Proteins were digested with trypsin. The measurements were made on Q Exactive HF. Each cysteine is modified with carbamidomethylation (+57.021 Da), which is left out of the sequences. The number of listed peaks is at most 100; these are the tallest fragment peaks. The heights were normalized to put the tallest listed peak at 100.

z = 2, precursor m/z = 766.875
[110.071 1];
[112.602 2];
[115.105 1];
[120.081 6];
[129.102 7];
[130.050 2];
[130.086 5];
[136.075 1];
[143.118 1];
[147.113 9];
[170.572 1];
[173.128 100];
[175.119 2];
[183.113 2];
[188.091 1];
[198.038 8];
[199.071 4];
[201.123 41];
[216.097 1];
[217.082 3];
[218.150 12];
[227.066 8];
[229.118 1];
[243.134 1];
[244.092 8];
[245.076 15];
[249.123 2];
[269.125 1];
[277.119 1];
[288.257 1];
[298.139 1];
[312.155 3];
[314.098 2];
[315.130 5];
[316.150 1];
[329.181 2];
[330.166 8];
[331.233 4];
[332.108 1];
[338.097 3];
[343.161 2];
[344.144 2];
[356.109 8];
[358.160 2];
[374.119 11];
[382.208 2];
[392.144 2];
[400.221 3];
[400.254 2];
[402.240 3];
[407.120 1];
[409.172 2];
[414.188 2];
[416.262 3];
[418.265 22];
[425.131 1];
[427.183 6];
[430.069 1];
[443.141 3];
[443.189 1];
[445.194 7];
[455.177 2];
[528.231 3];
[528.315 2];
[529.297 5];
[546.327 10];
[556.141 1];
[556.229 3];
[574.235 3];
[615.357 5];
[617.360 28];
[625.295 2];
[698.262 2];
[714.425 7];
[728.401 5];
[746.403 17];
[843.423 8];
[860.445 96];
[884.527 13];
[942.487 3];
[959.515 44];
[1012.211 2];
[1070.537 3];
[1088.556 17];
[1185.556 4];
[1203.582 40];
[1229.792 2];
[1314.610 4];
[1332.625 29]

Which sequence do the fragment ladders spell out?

The precursor sits at m/z 766.875 with charge 2+, so the neutral mass is 1531.735 Da.

y ladder (C-terminus first), start = water + proton (19.018):
y1 147.113: +128.095 = K
y2 218.150: +71.037 = A
y3 331.233: +113.083 = L/I
y4 418.265: +87.032 = S
y5 546.327: +128.062 = Q
y6 617.360: +71.033 = A
y7 746.403: +129.043 = E
y8 860.445: +114.042 = N
y9 959.515: +99.070 = V
y10 1088.556: +129.041 = E
y11 1203.582: +115.026 = D
y12 1332.625: +129.043 = E
Intact peptide (MH+) less the final y ion: 200.12 = possibly L/I + S, or T + V

The b ions, taken from the N-terminus, build up from a proton (1.007):
b2 201.123: +200.116 = possibly L/I + S, or T + V
b3 330.166: +129.043 = E
b4 445.194: +115.028 = D
b5 574.235: +129.041 = E

These singly charged ions give only part of the sequence: {200.116}EDEVNEAQSLAK. Leu and Ile weigh the same, so both are written L.

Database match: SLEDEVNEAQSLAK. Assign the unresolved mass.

200.116: SL, 200.116 by calculation
Its calculated mass is 1531.737 Da, and the precursor gives 1531.735.

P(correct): 99%
Matched peaks: 129.102 y1-H2O, 130.086 y1-NH3, 147.113 y1, 173.128 a2, 183.113 b2-H2O, 201.123 b2, 216.097 int QS, 217.082 int ED-CO, 218.150 y2, 227.066 int ED-H2O, 229.118 int EV, 243.134 int LE, 244.092 int NE, 245.076 int ED, 312.155 b3-H2O, 315.130 int NEA, 329.181 int QSL, 330.166 b3, 331.233 y3, 343.161 int EVN, 344.144 int DEV, 356.109 int EDE-H2O, 358.160 int LED, 374.119 int EDE, 400.221 int AQSL, 400.254 y4-H2O, 418.265 y4, 427.183 b4-H2O, 443.189 int NEAQ, 445.194 b4, 528.315 y5-H2O, 529.297 y5-NH3, 546.327 y5, 556.229 b5-H2O, 574.235 b5, 617.360 y6, 746.403 y7, 843.423 y8-NH3, 860.445 y8, 942.487 y9-NH3, 959.515 y9, 1070.537 y10-H2O, 1088.556 y10, 1203.582 y11, 1314.610 y12-H2O, 1332.625 y12
Likely interfering peptide: FEDEQGLVAQLQR, 2+, precursor 766.89. Ions: 175.119 y1, 277.119 b2, 392.144 b3, 416.262 y3, 615.357 y5, 714.425 y6, 884.527 y8